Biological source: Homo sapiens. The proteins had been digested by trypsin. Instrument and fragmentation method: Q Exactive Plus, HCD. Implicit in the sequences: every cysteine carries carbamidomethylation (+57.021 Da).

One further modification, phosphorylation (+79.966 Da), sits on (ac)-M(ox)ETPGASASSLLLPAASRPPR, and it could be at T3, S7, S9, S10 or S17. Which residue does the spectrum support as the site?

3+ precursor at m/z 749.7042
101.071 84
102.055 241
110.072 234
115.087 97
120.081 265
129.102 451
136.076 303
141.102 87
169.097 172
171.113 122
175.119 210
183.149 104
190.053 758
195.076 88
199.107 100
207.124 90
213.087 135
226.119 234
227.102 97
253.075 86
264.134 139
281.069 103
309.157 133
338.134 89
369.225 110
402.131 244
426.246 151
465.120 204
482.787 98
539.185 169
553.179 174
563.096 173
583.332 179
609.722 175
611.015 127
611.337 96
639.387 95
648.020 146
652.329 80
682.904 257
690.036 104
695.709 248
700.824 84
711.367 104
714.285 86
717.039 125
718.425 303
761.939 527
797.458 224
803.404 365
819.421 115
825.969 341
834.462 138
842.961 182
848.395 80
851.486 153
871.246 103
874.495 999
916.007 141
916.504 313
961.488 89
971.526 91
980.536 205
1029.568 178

Result: site T3, (ac)-M(ox)ET(ph)PGASASSLLLPAASRPPR. What is seen for y(15)^2+ at 761.939, y(17)^2+ at 825.969 and y(18)^2+ at 874.495 fits T3 and does not fit S7. Judged by y(15)^2+ at 761.939, y(17)^2+ at 825.969 and y(18)^2+ at 874.495, the fit is to T3 and not to S9. Placement on T3 fits y(15)^2+ at 761.939, y(17)^2+ at 825.969 and y(18)^2+ at 874.495; placement on S10 does not.

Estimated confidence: 99%
Annotated peaks:
immonium E: 102.055
int PA-28: 141.102
int PA: 169.097
y(1): 175.119
b(1): 190.053
int PGA: 226.119
y(3): 369.225
b(3)-98: 402.131
y(8)^2+: 426.246
y(9)^2+: 482.787
y(18)^3+: 583.332
y(12)^2+: 639.387
y(13)^2+: 682.904
p-98^3+: 717.039
y(14)^2+: 718.425
y(15)^2+: 761.939
y(16)^2+: 797.458
y(17)^2+: 825.969
y(8)-17: 834.462
y(8): 851.486
y(18)^2+: 874.495
y(19)-98^2+: 916.007
y(20)-98^2+: 980.536